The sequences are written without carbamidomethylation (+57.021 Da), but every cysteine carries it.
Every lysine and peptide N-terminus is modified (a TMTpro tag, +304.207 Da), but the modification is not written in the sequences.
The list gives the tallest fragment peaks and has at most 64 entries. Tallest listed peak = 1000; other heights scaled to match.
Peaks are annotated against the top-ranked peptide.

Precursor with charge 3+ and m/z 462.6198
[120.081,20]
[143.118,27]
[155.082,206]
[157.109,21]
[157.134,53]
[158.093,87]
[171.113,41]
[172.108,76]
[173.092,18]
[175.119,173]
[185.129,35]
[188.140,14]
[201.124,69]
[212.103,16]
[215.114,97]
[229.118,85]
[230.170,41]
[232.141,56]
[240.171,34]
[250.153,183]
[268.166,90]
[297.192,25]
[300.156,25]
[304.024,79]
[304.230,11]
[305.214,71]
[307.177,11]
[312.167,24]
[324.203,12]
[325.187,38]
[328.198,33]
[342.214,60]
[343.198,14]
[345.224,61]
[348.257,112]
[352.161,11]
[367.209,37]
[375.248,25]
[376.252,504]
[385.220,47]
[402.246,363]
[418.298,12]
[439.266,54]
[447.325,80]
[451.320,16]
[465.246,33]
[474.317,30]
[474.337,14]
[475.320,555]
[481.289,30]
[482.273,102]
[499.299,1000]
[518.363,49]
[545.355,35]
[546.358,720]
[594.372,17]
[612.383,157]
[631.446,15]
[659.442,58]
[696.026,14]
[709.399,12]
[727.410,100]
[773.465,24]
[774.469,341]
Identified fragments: {"y(1) +R": 175.119, "y(2) +G": 232.141, "y(3) +L": 345.224, "y(4) +G": 402.246, "y(5) +P": 499.299, "y(5) 2+": 250.153, "y(6) +L": 612.383, "y(7) +D": 727.410, "b(1) +A": 376.252, "b(2) +V": 475.320, "b(3) +A": 546.358, "b(4) +I": 659.442, "b(5) +D": 774.469, "y(1)-H2O": 157.109, "y(1)-NH3": 158.093, "y(2)-NH3": 215.114, "y(3)-NH3": 328.198, "y(4)-NH3": 385.220, "y(5)-NH3": 482.273, "y(7)-H2O": 709.399, "a(1)": 348.257, "a(2)": 447.325, "a(3)": 518.363, "a(4)": 631.446, "internal VA-CO": 143.118, "internal PG": 155.082, "internal AI-CO": 157.134, "internal VA": 171.113, "internal AI": 185.129, "internal ID-CO": 201.124, "internal ID": 229.118, "internal LPG": 268.166, "internal AID": 300.156, "internal PGLG": 325.187, "intact tag": 305.214}
Call: AVAIDLPGLGR
Reliability: confident
Calculated monoisotopic mass: 1384.8363 Da; Explained intensity: 88%; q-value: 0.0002; Observed mass: 1384.838 Da; Residues whose order the peaks leave open: none

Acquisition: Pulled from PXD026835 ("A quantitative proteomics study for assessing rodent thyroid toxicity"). The sample originates from Rattus norvegicus. The digest was prepared with trypsin. Acquired on Q Exactive HF with HCD.